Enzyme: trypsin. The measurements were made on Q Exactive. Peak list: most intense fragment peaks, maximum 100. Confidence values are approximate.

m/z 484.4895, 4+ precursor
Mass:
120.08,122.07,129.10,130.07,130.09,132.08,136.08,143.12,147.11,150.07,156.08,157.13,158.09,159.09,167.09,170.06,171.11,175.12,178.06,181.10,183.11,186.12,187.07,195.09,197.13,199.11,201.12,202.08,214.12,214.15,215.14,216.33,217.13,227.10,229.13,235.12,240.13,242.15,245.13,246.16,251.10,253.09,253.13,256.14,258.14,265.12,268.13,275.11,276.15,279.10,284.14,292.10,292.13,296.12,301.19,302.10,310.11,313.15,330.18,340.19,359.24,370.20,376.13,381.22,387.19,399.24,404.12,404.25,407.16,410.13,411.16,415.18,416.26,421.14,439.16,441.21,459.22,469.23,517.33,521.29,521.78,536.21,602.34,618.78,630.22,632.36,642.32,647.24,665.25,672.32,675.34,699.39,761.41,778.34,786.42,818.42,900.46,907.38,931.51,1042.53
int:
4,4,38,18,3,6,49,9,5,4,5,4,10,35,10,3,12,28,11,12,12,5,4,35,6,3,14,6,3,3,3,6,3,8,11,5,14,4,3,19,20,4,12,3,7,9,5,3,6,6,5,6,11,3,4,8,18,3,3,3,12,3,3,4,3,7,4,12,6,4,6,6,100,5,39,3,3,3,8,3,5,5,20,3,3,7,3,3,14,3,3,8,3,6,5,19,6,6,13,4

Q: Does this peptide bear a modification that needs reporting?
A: No, there is none to report.

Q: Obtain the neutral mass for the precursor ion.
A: 1933.929 Da, i.e. (m/z − 1.00728) × 4.

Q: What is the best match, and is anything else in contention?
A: GHDEPEIEKNSPWGLAR
Posterior probability: 0.99
Other candidates: none

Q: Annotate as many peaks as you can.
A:
ion	m/z
y4	416.26
b4	439.16
b2	195.09
imm W	159.09
y1	175.12
y5	602.34
y2	246.16
b3	310.11
b6	665.25
internal EK-H2O	240.13
internal GL	171.11
y3	359.24
y2-NH3	229.13
a2	167.09
y1-NH3	158.09
internal GL-CO	143.12
internal EP	227.10
y6	699.39
internal EK	258.14
y4-NH3	399.24
b7	778.34
b8	907.38
internal NS	202.08
y8	900.46
b3-H2O	292.10
a4	411.16
internal PW	284.14
y7	786.42
b5	536.21
b4-H2O	421.14
internal GLA	242.15
internal HD	253.09
internal KNS	330.18
internal PEI	340.19
internal PW-CO	256.14
b11(2+)	618.78
internal EP-CO	199.11
b6-H2O	647.24
internal EKNS	459.22

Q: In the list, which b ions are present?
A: b2, b3, b4, b5, b6, b7, b8 and b11.

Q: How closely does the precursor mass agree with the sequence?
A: Calculated m/z: 484.4893; error: +0.3 ppm.

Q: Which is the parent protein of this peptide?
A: Alkaline protease 2 (AA0117_g6256, A0A4Q4NH95, Alternaria alternata), residues 138 to 154; the same sequence is also encoded elsewhere (other genes: 2).